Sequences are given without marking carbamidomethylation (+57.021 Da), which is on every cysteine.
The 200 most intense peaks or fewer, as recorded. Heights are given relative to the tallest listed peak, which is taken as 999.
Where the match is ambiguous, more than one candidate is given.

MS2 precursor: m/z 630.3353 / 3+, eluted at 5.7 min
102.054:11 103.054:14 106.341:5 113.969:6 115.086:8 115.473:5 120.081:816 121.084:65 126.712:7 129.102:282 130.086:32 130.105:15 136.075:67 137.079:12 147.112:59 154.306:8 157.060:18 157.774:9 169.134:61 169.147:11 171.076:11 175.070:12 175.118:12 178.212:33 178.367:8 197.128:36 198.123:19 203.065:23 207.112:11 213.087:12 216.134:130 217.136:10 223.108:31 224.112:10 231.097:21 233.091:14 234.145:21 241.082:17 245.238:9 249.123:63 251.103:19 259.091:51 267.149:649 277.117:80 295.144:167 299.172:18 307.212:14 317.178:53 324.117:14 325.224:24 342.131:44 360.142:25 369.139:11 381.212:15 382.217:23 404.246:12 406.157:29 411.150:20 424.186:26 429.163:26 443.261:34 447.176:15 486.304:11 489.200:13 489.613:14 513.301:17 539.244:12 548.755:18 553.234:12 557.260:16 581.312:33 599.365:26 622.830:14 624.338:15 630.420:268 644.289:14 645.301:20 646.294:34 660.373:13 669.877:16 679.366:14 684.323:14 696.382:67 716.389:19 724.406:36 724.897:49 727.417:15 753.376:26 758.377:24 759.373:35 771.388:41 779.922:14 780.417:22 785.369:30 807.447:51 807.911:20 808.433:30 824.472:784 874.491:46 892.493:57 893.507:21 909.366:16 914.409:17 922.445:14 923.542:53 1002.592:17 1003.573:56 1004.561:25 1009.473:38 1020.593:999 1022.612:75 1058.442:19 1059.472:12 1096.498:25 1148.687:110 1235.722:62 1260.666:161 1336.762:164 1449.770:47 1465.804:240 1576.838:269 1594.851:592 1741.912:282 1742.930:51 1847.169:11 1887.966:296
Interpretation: FFEETSKPVPQRPAQK (high, 99%)
PTMs: none; Molecular formula: C86H133N23O25; Theoretical neutral mass: 1887.9843 Da; Share of listed intensity explained: 75%; Bonds covered: 14 of 15; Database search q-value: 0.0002; Measured neutral mass: 1887.984 Da; Stretches of unproven order: P13-A14
Matched peaks:
102.054	Imm-E
120.081	Imm-F
121.084	Imm-F 13C
129.102	y1-H2O
130.086	y1-NH3
130.105	y1-H2O 13C
147.112	y1
169.134	int(PV-CO)
197.128	int(PV)
198.123	int(SK-H2O)
213.087	int(ET-H2O)
216.134	int(SK)
217.136	int(SK) 13C
231.097	int(ET)
241.082	int(EE-H2O)
249.123	int(FE-CO)
259.091	int(EE)
267.149	a2
277.117	int(FE)
295.144	b2
299.172	int(TSK-H2O)
317.178	int(TSK)
325.224	int(KPV)
342.131	int(EET-H2O)
360.142	int(EET)
382.217	int(PQR)
406.157	int(FEE)
424.186	b3
443.261	y4
553.234	b4
581.312	y15+++
599.365	y5
624.338	precursor-H2O+++
660.373	y12-NH3++
724.406	y13-H2O++
724.897	y13-NH3++
727.417	y6
807.447	y7-NH3
807.911	b14++
824.472	y7
923.542	y8
1003.573	y9-NH3
1020.593	y9
1148.687	y10
1235.722	y11
1336.762	y12
1465.804	y13
1576.838	y14-H2O
1594.851	y14
1741.912	y15

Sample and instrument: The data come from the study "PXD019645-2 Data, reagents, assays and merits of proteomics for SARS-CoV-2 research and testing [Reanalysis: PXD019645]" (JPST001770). The peptides come from proteins digested with trypsin. Mass spectrometer used: Orbitrap Fusion Lumos.